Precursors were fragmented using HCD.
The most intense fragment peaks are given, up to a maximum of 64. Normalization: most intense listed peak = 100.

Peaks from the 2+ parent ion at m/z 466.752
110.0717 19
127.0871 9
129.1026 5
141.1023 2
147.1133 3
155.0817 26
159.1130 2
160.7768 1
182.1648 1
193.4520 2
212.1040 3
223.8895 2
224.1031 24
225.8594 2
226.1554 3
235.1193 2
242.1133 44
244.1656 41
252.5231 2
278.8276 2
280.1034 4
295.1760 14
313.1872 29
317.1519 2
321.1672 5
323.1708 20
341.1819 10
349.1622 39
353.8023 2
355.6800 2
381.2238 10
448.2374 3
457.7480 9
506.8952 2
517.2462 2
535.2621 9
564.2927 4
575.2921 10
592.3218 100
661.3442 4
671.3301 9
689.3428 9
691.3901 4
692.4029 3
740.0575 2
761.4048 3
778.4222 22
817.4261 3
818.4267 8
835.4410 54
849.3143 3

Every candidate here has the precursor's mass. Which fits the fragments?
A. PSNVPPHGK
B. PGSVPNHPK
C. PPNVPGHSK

PGSVPNHPK, choice B. Match counts for b and y ions: 2 for A, 11 for B and 2 for C.

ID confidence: confident, 99%
Ion assignments:
ion	m/z
imm(H)	110.0717
a2	127.0871
y1-H2O	129.1026
y1	147.1133
b2	155.0817
internal PN	212.1040
b3-H2O	224.1031
y2-H2O	226.1554
internal HP	235.1193
b3	242.1133
y2	244.1656
a4	313.1872
b4-H2O	323.1708
b4	341.1819
internal PNH	349.1622
y3	381.2238
p-H2O++	457.7480
y5-NH3	575.2921
y5	592.3218
a7	661.3442
b7-H2O	671.3301
b7	689.3428
y6	691.3901
y7	778.4222
y8-H2O	817.4261
y8	835.4410